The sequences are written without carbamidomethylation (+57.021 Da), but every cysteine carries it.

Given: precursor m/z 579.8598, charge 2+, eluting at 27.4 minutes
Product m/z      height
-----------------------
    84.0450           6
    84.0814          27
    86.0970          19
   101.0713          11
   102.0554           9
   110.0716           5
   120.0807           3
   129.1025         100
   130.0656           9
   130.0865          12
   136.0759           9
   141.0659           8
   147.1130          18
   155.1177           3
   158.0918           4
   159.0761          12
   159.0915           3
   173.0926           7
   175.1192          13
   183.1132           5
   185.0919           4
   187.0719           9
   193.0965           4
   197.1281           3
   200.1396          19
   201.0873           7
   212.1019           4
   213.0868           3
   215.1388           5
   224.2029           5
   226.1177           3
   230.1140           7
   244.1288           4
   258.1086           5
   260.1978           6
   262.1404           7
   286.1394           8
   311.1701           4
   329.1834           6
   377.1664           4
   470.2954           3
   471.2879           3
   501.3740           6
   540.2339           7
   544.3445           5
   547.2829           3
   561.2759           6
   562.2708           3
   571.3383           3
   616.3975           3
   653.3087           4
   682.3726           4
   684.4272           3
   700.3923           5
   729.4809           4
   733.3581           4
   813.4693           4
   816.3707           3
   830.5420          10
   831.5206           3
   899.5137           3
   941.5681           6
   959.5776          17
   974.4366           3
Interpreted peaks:
m/z 84.0450: imm(E-H2O)
m/z 84.0814: imm(K-NH3)
m/z 86.0970: imm(L/I)
m/z 102.0554: imm(E)
m/z 129.1025: y1-H2O
m/z 130.0865: y1-NH3
m/z 147.1130: y1
m/z 183.1132: b2-NH3
m/z 200.1396: b2
m/z 260.1978: y2
m/z 311.1701: b3-H2O
m/z 329.1834: b3
m/z 470.2954: internal IDKL
m/z 471.2879: y8-H2O++
m/z 501.3740: y4
m/z 544.3445: y9++
m/z 571.3383: p-NH3++
m/z 616.3975: y5
m/z 729.4809: y6
m/z 830.5420: y7
m/z 899.5137: b8
m/z 941.5681: y8-H2O
m/z 959.5776: y8
Peptide call: AKETIDKLIK
Confidence in the match: 99%
Alternatives: none close
Modifications: none | Formula: C52H95N13O16 | Theoretical neutral mass: 1157.7020 Da | Intensity explained: 57% | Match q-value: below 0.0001 | Taxon: Streptomyces peucetius | Order not fixed by the main ion series: K7-L8

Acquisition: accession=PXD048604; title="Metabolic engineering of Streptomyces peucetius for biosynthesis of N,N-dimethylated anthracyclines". Sample organism: Streptomyces peucetius subsp. caesius. Proteins were digested with trypsin. How were the spectra acquired? On Q Exactive HF, using HCD.